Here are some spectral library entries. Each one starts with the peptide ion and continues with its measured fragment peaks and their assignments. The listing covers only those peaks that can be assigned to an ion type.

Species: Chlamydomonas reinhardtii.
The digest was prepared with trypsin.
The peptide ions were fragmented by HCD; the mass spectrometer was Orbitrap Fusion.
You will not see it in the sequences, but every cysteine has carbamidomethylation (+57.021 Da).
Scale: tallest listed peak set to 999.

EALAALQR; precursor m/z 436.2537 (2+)
[173.09,350] a2
[175.12,691] y1
[183.08,269] b2-18
[201.09,222] b2
[303.18,370] y2
[314.17,247] b3
[399.23,219] y3-17
[416.26,999] y3
[558.34,855] y5
[671.42,508] y6
P(correct): 0.98

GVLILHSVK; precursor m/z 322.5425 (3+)
[110.07,183] imm(H)
[129.10,999] a2
[130.09,99] y1-17
[147.11,135] y1
[157.10,40] b2
[199.18,503] LI-28 internal
[223.15,78] LH-28 internal
[225.10,155] HS internal
[227.17,75] LI internal
[235.64,43] y4^2
[246.18,56] y2
[251.15,226] LH internal
[306.16,39] HSV-18 internal
[320.17,91] LHS-18 internal
[324.17,51] HSV internal
[333.21,284] y3
[338.18,108] LHS internal
[348.72,66] y6^2
[364.23,69] ILH internal
[452.26,58] y4-18
[470.27,207] y4
[565.34,40] y5-18
[583.36,331] y5
[696.44,81] y6
P(correct): 0.99